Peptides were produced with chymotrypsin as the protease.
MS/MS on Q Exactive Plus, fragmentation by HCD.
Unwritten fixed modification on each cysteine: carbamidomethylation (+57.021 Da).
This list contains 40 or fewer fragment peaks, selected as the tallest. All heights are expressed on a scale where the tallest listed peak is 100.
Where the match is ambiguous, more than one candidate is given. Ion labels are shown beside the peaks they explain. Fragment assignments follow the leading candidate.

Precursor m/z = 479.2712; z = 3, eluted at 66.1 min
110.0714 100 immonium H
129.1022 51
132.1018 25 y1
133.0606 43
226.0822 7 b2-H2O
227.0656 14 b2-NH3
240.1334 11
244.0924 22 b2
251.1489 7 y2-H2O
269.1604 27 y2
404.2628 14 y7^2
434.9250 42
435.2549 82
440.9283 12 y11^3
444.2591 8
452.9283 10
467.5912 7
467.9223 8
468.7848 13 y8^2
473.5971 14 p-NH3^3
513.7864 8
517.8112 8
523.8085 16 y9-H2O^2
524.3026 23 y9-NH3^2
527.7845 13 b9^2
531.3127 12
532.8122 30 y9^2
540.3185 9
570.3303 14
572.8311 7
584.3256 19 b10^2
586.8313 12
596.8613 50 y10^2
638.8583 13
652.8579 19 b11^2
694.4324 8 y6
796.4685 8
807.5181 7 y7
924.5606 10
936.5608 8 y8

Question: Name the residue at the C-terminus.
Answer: Leucine or isoleucine [L/I].

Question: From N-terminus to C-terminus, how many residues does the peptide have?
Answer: Length: 12 residues.

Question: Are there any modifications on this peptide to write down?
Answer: None.

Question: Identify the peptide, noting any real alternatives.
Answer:
- DQKQELGRVIHL, near certain